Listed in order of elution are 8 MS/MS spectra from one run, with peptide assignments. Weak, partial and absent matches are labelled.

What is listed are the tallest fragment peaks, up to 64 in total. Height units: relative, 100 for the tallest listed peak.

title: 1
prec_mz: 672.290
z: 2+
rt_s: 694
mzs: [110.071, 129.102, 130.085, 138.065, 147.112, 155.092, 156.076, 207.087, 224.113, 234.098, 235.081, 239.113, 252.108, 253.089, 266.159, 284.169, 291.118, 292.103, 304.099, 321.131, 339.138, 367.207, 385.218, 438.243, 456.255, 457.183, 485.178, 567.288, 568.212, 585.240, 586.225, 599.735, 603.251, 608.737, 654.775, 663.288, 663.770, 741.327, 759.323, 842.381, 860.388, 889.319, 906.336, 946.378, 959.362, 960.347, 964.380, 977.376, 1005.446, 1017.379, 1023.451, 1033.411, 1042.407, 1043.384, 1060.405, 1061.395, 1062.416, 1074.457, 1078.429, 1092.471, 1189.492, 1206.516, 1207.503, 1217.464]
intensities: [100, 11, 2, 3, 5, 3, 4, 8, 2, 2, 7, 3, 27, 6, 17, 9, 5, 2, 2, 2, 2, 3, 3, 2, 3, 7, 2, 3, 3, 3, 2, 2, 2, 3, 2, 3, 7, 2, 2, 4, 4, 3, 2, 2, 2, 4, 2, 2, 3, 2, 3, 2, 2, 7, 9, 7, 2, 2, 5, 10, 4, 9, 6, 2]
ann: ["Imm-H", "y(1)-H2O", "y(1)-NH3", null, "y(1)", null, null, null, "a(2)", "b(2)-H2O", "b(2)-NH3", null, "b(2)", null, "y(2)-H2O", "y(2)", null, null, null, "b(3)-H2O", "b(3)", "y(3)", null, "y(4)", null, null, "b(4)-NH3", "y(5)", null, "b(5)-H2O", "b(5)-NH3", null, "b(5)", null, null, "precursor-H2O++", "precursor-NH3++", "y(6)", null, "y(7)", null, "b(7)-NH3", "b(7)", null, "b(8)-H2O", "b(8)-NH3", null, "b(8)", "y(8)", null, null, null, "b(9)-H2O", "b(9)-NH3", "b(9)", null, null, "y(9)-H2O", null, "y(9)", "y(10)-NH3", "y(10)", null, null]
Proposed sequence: HNSYTC[+71.0371]EAT[-18.0106]HK
How sure: 35%

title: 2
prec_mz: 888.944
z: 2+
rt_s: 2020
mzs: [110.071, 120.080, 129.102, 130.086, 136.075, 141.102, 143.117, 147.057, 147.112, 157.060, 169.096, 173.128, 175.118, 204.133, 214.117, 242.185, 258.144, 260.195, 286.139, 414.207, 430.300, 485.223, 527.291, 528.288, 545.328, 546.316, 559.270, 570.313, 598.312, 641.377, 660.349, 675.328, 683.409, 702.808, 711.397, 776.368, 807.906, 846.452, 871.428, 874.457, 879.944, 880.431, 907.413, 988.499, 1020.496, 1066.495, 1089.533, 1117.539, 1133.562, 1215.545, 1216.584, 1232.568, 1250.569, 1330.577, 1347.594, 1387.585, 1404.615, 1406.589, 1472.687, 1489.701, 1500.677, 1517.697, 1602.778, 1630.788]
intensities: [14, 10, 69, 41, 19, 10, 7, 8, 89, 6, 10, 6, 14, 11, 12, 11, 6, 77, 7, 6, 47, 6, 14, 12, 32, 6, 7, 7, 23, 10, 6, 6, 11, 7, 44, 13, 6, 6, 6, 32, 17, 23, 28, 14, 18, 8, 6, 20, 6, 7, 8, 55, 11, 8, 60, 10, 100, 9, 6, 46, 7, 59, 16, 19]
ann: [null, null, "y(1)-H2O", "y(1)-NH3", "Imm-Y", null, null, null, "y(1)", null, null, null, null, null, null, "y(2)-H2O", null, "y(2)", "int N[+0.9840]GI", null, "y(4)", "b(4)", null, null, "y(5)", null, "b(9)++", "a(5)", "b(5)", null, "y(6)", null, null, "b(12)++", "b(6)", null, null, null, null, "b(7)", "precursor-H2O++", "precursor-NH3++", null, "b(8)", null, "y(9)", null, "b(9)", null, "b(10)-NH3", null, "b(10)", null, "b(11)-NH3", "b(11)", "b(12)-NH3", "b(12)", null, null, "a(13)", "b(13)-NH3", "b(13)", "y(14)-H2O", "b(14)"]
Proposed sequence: RGPC[+71.0371]IIYNEDN[+0.9840]GIIK
How sure: 90%
Protein match: Large ribosomal subunit protein uL4 (RPL4, P36578)

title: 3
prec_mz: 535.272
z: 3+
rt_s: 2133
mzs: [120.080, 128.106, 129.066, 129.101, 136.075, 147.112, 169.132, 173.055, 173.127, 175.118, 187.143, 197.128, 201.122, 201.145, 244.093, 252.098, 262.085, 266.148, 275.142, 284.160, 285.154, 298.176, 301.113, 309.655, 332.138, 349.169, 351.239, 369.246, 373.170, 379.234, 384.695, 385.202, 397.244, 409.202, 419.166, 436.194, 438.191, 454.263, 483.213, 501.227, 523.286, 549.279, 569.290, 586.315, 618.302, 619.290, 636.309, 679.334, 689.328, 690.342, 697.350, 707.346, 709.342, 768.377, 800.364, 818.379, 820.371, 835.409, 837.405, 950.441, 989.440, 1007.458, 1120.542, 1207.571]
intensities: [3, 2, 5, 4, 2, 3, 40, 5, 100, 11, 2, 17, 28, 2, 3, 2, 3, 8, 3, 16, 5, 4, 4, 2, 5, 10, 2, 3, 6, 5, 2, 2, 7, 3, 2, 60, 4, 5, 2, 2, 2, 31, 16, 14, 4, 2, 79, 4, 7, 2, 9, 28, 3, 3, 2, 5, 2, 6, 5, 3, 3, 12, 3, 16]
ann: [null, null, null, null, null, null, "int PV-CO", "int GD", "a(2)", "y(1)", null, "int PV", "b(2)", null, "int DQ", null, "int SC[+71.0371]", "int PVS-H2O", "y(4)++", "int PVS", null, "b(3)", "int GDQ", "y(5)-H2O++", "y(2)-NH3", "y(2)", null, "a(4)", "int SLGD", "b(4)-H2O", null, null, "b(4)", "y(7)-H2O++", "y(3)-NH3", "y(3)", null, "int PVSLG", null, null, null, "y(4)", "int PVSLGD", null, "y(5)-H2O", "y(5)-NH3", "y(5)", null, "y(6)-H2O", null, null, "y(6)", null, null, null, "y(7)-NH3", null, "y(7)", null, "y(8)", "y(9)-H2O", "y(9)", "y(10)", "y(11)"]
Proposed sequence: SLPVSLGDQASISC[+71.0371]R
How sure: 90%

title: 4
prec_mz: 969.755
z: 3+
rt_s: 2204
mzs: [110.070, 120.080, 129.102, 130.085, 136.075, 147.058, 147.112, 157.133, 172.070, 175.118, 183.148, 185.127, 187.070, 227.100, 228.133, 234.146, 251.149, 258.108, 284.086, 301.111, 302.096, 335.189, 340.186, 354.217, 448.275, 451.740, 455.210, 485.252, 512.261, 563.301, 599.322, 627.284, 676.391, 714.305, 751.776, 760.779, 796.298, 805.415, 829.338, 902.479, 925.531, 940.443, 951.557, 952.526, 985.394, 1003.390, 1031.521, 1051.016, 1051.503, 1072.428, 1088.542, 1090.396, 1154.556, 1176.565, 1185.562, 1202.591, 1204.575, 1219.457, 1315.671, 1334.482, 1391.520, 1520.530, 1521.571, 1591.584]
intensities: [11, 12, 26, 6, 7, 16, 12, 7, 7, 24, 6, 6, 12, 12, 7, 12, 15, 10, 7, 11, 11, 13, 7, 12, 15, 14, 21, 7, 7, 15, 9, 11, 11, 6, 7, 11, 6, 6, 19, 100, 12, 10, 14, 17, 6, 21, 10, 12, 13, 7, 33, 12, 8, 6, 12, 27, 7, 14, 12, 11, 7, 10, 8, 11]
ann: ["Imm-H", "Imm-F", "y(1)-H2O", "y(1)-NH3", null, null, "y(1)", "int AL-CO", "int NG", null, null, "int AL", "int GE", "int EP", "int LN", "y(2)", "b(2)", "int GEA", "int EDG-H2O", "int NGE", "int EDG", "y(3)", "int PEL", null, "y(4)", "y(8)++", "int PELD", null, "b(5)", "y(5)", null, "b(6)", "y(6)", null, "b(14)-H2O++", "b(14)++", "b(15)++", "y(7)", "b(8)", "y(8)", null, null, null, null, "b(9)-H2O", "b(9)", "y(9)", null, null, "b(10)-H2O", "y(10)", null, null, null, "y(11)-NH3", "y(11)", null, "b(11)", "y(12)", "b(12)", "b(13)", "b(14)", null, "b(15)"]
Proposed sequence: LHGGFDSDC[+71.0371]SEDGEALNGEPELDLTSK picked at isotope +1
How sure: 90%
Protein match: GTP-binding protein 1 (GTPBP1, O00178)

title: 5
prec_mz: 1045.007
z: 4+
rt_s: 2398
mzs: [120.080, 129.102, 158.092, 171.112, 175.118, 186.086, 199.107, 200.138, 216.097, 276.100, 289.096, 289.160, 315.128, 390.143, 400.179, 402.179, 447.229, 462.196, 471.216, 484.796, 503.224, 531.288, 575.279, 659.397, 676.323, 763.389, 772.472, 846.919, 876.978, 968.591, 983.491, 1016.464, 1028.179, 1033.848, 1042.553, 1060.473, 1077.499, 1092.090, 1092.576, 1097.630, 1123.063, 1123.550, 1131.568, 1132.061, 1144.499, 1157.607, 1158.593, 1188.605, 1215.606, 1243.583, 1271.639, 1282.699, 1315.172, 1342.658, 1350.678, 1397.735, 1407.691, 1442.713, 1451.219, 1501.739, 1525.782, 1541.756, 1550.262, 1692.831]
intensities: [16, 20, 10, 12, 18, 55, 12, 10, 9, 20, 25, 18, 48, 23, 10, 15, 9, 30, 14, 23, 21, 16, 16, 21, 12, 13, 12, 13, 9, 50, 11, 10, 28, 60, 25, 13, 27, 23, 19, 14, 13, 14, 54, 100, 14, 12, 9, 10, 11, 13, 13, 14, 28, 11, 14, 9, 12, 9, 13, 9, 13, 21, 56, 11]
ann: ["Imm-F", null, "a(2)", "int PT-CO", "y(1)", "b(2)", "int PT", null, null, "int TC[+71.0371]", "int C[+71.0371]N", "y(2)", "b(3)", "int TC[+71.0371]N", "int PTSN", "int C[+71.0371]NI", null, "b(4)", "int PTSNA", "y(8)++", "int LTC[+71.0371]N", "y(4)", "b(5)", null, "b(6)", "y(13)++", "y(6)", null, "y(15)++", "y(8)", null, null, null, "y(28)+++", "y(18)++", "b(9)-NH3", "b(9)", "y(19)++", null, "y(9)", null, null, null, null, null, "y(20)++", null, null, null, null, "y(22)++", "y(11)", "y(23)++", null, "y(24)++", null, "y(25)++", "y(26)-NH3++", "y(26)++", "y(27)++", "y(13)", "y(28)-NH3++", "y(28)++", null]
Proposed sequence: NAEFLTC[+71.0371]NIPTSNASNNMVTTEKVENGQEPVIKLENR picked at isotope +1
How sure: 90%
Protein match: Double-stranded RNA-specific adenosine deaminase (ADAR, P55265)

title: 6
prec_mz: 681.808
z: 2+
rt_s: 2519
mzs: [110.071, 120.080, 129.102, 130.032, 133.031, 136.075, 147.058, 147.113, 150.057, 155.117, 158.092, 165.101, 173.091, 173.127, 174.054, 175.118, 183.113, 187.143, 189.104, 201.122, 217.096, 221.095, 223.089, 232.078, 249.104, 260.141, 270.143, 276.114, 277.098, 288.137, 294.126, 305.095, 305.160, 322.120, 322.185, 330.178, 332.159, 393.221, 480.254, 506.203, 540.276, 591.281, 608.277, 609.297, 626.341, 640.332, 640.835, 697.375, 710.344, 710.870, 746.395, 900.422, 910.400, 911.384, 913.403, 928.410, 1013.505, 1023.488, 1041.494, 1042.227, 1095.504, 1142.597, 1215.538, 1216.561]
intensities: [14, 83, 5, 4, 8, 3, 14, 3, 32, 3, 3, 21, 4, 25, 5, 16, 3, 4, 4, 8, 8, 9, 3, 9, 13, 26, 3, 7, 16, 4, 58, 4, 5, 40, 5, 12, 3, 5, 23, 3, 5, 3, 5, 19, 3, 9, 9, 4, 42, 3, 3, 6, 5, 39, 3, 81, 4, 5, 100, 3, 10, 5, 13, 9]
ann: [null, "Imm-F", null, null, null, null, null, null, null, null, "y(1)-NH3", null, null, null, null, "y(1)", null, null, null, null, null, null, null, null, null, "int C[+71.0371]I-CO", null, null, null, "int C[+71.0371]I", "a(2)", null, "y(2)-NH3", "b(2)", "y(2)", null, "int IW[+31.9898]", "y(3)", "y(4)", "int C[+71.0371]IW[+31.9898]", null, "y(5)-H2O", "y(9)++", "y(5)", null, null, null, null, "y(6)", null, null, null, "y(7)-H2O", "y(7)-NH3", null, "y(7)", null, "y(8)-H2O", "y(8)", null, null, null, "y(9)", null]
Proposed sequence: FC[+71.0371]IW[+31.9898]TESAFR
How sure: 40%

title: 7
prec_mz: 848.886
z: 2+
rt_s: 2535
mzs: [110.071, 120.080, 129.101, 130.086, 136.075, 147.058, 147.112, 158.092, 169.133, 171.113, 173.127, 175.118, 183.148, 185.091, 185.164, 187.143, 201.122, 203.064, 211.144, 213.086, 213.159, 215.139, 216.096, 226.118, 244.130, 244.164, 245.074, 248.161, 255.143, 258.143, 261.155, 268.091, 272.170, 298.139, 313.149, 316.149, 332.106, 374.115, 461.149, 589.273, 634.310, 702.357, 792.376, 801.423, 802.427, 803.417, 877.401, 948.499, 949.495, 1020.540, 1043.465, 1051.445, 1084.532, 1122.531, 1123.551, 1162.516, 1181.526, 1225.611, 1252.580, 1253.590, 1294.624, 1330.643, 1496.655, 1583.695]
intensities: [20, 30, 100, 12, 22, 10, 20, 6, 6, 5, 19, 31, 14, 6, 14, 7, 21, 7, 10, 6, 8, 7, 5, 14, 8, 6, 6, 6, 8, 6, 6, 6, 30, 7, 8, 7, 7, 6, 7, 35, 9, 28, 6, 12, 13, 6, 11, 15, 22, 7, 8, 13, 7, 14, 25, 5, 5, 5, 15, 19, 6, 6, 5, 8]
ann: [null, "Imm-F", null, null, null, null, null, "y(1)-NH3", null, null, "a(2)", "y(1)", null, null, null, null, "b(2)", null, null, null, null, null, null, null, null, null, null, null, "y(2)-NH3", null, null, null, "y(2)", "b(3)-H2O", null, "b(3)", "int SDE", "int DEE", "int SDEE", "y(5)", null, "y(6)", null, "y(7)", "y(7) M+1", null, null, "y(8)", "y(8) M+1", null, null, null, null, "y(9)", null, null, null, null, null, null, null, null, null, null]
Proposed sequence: ISDEEC[+71.0371]FVLGMEPR picked at isotope +1
How sure: 90%
Protein match: DNA-directed RNA polymerase II subunit RPB1 (POLR2A, P24928)

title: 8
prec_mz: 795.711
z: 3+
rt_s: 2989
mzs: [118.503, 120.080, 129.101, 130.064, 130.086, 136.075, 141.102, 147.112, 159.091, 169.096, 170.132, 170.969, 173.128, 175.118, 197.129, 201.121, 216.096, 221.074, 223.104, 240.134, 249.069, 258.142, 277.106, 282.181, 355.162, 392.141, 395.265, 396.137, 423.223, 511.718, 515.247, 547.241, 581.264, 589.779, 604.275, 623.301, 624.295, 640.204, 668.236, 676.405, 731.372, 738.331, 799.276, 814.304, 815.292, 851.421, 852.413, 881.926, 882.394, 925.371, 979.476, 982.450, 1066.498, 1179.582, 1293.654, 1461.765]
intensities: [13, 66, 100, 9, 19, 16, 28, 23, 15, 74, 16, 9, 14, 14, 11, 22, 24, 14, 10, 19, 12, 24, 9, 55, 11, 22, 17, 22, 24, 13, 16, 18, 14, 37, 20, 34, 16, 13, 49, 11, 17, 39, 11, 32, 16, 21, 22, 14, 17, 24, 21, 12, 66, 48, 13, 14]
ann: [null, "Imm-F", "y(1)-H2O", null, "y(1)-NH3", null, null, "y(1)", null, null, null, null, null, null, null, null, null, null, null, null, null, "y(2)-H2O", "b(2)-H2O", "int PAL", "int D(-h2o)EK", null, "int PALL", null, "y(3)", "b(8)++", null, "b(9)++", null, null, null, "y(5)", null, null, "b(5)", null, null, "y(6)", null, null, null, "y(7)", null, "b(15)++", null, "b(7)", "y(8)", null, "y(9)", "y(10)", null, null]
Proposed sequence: M(ox)FFED(-h2o)EKPALLSQIDAEFEK
How sure: 45%
Also possible: M(ox)FFE(-h2o)DEKPALLSQIDAEFEK (prob. 25%); M(ox)FFEDE(-h2o)KPALLSQIDAEFEK (prob. 5%)
The site of the modification is ambiguous.

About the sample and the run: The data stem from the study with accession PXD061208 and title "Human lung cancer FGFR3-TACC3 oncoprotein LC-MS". Source species: Homo sapiens. RIPA lysis, anti-FLAG M2 bead immunoprecipitation, FASP trypsin digestion; nanoLC (C18, 60 min gradient) on Orbitrap Exploris 480 with FAIMS (-40/-60 V), DDA HCD, label-free. Experimental condition: strain: A549; material: cell lysate immunoprecipitate; extract: anti-FLAG immunoprecipitation. For digestion, trypsin was used. Measured on Orbitrap Exploris 480 (HCD).